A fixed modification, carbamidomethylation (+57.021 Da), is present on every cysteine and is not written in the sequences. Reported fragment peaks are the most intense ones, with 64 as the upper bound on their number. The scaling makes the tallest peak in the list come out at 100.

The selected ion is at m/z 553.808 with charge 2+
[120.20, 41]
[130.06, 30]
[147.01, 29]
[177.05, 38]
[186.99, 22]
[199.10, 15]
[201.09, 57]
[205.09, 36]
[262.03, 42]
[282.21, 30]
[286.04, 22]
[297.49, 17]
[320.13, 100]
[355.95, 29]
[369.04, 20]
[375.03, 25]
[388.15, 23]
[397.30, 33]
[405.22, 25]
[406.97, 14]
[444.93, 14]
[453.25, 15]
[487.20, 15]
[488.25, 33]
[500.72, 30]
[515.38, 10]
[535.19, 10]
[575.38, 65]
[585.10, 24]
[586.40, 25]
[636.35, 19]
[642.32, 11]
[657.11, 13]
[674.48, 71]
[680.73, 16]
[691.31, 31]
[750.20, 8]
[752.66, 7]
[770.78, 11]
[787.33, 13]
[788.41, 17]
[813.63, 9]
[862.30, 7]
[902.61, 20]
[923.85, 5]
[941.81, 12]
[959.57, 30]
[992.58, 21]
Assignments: b3 (320.13), y6 (674.48), y5 (575.38), y2 (262.03), a2 (177.05), b2 (205.09), y4 (488.25), y9 (959.57), y1 (147.01), a4 (405.22), y3 (375.03), b2-H2O (186.99), y8 (902.61), y7 (787.33)
Potential peptides:
#1 FGDIVSLLDK	very high
Modified residues: none; Matched intensity: 45%; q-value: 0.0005; From protein: receptor protein-tyrosine kinase (epha2b, E7F533); Protein's organism: Danio rerio; Precursor neutral mass: 1105.601 Da; Order not shown by the fragments: none

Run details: The specimen is from Danio rerio. Protease: trypsin. Setup: LTQ Orbitrap, HCD. Fragment tolerance: 0.5 m/z.